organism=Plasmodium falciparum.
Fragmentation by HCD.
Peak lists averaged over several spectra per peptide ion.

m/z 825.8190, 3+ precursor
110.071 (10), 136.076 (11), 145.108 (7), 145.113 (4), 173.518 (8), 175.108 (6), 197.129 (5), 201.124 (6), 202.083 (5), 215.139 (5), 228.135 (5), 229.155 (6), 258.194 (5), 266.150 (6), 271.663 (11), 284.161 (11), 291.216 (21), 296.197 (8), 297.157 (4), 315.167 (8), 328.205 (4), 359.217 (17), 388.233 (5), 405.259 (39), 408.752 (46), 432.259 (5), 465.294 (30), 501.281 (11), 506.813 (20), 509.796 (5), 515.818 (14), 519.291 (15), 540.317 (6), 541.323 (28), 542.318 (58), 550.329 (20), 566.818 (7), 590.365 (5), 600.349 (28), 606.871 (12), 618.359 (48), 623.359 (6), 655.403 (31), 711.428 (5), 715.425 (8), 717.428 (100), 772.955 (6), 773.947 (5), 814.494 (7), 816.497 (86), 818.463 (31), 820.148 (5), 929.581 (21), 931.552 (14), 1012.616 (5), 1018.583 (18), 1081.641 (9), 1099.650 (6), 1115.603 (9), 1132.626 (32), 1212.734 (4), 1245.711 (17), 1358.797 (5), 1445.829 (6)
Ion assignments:
291.216  y1 +K[iTRAQ4plex]
405.259  y2 +N
542.318  y3 +H
271.663  y3^2
655.403  y4 +L
328.205  y4^2
818.463  y5 +Y
931.552  y6 +L
1018.583  y7 +S
509.796  y7^2
1132.626  y8 +N
566.818  y8^2
1245.711  y9 +L
623.359  y9^2
1358.797  y10 +L
1445.829  y11 +S
773.947  y12^2 +T
258.194  b1 +[iTRAQ4plex]-L
432.259  b3 +SS
519.291  b4 +S
618.359  b5 +V
717.428  b6 +V
816.497  b7 +V
929.581  b8 +I
388.233  y2-NH3
1115.603  y8-NH3
501.281  b4-H2O
600.349  b5-H2O
1012.616  b9-H2O
1099.650  b10-H2O
1212.734  b11-H2O
590.365  a5
820.148  precursor-NH3^3
197.129  internal-IT-H2O
201.124  internal-SL
202.083  internal-NS
215.139  internal-IT
228.135  internal-LN
297.157  internal-LNS-H2O
315.167  internal-LNS
110.071  imm. H
136.076  imm. Y
145.108  tag ion
Best match: [iTRAQ4plex]-LSSSVVVITSLLNSLYLHNK[iTRAQ4plex]
Estimated probability: 0.99
Modifications: an iTRAQ 4-plex tag on the N-terminus and an iTRAQ 4-plex tag on K20 | Chemical formula: C107[13C]6H191N27[15N]2O32 | Calculated mass: 2474.4352 Da | Explained intensity: 73% | Bonds covered: 18 of 19 | Stretches of unproven order: none